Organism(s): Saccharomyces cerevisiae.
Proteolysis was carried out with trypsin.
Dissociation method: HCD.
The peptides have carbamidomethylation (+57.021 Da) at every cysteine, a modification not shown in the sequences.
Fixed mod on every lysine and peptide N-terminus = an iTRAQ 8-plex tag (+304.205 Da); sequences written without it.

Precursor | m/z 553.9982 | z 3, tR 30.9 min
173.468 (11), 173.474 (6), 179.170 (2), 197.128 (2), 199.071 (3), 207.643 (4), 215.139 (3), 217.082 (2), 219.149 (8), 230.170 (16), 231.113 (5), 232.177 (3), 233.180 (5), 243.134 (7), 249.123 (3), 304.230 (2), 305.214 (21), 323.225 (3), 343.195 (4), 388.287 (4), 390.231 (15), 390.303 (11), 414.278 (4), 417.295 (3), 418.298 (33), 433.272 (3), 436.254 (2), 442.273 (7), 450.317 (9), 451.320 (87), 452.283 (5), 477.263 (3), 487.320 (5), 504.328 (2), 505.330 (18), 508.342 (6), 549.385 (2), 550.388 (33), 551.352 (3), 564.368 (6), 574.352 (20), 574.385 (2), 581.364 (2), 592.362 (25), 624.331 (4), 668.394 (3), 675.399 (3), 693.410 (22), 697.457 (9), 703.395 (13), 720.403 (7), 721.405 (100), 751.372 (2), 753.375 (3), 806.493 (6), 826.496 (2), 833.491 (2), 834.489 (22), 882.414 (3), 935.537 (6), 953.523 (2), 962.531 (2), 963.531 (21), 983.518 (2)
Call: LSSELEFVK
Assignment confidence: 0.99
Modifications: only the fixed ones
Monoisotopic mass: 1658.9704 Da
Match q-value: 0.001
Protein match: Protein MLP1 (MLP1, Q02455)
Protein positions: 116-124
Precursor neutral mass: 1658.973 Da
What each peak is:
  721.405 b4
  451.320 y1
  418.298 b1
  550.388 y2
  592.362 b3
  693.410 a4
  834.489 b5
  305.214 tag ion
  963.531 b6
  574.352 b3-H2O
  505.330 b2
  703.395 b4-H2O
  390.303 a1
  697.457 y3
  243.134 int EL
  806.493 a5
  935.537 a6
  564.368 a3
  487.320 b2-H2O
  215.139 int EL-CO
  199.071 int SE-H2O
  217.082 int SE
  826.496 y4